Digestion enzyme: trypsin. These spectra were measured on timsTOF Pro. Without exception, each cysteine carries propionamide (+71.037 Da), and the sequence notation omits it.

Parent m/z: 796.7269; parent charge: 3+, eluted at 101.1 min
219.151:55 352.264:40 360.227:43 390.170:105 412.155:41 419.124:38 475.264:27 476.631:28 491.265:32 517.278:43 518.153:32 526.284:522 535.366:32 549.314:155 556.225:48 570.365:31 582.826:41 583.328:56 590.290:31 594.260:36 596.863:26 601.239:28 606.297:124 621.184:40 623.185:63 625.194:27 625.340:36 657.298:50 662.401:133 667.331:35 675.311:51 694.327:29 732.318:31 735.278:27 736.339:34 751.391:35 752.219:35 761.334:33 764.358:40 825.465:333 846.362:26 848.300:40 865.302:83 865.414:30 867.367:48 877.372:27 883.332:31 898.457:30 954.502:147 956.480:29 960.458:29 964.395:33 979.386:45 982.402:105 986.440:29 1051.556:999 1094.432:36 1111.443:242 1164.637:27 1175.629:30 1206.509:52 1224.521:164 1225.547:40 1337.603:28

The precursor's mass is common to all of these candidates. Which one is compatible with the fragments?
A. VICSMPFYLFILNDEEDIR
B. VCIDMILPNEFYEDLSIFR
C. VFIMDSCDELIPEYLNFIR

C, that is, VFIMDSCDELIPEYLNFIR. b and y ions matched to peaks: 0 for A, 1 for B and 16 for C.

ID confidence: 99%
Fragment matches:
1051.56,y8
526.28,y8++
825.47,y6
1111.44,b9
1224.52,b10
549.31,y4
954.50,y7
662.40,y5
606.30,b5
982.40,b8
583.33,y9++ isotope
219.15,a2
1206.51,b10-H2O
675.31,b6-H2O
867.37,b7
360.23,b3
517.28,y8-H2O++
582.83,y9++
764.36,int PEYLNF
419.12,int CDE
964.40,b8-H2O
491.27,b4
1337.60,b11
1164.64,y9